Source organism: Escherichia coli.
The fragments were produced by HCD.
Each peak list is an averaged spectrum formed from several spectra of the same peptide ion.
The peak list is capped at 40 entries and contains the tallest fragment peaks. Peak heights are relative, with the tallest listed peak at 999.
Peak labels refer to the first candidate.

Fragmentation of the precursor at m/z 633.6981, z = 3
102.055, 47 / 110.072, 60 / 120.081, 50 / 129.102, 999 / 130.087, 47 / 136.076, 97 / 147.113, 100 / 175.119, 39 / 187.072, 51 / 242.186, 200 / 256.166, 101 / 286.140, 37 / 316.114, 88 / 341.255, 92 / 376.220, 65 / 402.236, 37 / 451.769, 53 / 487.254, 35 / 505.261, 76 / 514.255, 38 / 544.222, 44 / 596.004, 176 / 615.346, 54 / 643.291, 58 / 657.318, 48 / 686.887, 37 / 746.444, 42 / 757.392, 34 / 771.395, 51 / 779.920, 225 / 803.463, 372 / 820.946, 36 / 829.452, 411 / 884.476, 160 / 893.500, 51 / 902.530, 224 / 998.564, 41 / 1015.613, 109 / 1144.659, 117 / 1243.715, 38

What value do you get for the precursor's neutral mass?
1898.072 Da, obtained as 3 × (m/z − 1.00728).

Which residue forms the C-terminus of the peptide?
The residue is lysine (K).

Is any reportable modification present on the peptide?
No.

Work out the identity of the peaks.
102.055 E immonium
129.102 y1-H2O
130.087 y1-NH3
147.113 y1
187.072 int(GE)
242.186 b2
286.140 int(VGE)
316.114 int(GEE)
341.255 b3
376.220 y3
402.236 y7^2
451.769 y8^2
487.254 y4-H2O
505.261 y4
596.004 y16^3
615.346 y5-H2O
686.887 y12^2
746.444 y6
779.920 y14^2
803.463 y7
820.946 y15-NH3^2
829.452 y15^2
884.476 b8
893.500 y16^2
902.530 y8
1015.613 y9
1144.659 y10
1243.715 y11

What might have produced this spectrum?
IKVGEEVEIVGIKETQK
How sure: firm, 99%